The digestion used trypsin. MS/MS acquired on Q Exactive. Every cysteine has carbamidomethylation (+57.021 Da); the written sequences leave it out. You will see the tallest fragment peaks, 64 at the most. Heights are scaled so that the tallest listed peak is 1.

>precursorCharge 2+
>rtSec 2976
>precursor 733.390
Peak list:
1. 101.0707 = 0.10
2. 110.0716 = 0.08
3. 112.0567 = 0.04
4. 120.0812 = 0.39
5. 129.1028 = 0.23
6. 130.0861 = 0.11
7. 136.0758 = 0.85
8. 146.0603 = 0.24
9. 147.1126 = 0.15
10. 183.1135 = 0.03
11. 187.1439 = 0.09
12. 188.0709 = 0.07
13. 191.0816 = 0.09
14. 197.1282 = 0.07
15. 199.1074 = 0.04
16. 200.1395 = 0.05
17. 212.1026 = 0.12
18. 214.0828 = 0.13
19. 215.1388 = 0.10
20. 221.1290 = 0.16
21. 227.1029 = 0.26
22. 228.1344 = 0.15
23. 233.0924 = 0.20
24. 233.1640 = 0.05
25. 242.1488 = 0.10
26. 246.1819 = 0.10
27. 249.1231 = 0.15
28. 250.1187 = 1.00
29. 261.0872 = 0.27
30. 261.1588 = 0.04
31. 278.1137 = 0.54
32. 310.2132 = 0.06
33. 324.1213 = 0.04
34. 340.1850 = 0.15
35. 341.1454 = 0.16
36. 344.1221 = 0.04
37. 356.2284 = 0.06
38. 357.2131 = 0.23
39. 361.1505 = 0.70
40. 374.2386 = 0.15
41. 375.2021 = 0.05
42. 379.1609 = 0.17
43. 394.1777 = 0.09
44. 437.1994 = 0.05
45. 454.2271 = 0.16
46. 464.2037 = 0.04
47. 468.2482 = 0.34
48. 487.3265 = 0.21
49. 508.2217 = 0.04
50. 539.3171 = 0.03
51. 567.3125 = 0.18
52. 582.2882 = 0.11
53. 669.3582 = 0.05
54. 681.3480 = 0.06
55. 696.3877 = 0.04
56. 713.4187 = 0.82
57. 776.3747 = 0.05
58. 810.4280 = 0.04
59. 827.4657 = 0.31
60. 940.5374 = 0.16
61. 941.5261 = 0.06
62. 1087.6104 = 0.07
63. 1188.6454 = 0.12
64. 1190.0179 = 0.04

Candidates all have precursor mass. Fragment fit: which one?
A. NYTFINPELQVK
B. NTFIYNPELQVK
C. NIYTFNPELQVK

Candidate A: NYTFINPELQVK.

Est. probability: 99%
Peaks accounted for: [(250.1187, "a2+"), (136.0758, "imm Y"), (713.4187, "y6+"), (361.1505, "b3-H2O+"), (278.1137, "b2+"), (120.0812, "imm F"), (468.2482, "internal-PELQ"), (827.4657, "y7+"), (261.0872, "b2-NH3+"), (227.1029, "internal-PE"), (357.2131, "y6++"), (129.1028, "y1-H2O+"), (487.3265, "y4+"), (567.3125, "internal-PELQV"), (379.1609, "b3+"), (341.1454, "internal-NPE"), (221.1290, "internal-TF-CO"), (454.2271, "internal-INPE"), (940.5374, "y8+"), (340.1850, "internal-PEL"), (374.2386, "y3+"), (228.1344, "internal-IN"), (249.1231, "internal-TF"), (147.1126, "y1+"), (212.1026, "internal-NP"), (1188.6454, "y10+"), (130.0861, "y1-NH3+"), (246.1819, "y2+"), (242.1488, "internal-LQ"), (101.0707, "imm Q"), (1087.6104, "y9+"), (356.2284, "y3-H2O+"), (233.1640, "internal-FI-CO"), (200.1395, "internal-IN-CO"), (375.2021, "internal-FIN"), (261.1588, "internal-FI"), (810.4280, "y7-NH3+"), (508.2217, "b4-H2O+"), (199.1074, "internal-PE-CO"), (696.3877, "y6-NH3+")]